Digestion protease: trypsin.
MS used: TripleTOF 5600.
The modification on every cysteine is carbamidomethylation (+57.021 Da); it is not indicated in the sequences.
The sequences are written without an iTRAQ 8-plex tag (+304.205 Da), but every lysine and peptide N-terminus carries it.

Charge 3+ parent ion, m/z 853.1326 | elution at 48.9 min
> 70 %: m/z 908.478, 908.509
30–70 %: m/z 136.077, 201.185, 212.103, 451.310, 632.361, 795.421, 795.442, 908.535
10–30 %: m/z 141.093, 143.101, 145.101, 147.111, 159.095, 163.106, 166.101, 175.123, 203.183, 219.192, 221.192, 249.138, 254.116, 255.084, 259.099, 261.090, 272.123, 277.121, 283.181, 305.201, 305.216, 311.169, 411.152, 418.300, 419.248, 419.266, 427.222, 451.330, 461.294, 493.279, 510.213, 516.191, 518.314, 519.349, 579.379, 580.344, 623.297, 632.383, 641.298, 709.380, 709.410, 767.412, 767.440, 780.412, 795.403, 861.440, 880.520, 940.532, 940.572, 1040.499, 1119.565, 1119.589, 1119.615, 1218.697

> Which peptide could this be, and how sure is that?
NVNYLPNVLSVMEAEEK
Confidence: near certain

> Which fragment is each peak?
136.077 [immonium Y] | 311.169 [int PNV] | 419.248 [b1] | 451.310 [y1] | 518.314 [b2] | 632.361 [b3] | 709.410 [y3] | 795.421 [b4] | 908.509 [b5] | 1040.499 [y6] | 1119.615 [b7] | 1218.697 [b8]

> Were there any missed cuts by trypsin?
Zero missed sites.

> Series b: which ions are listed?
b1, b2, b3, b4, b5, b7 and b8.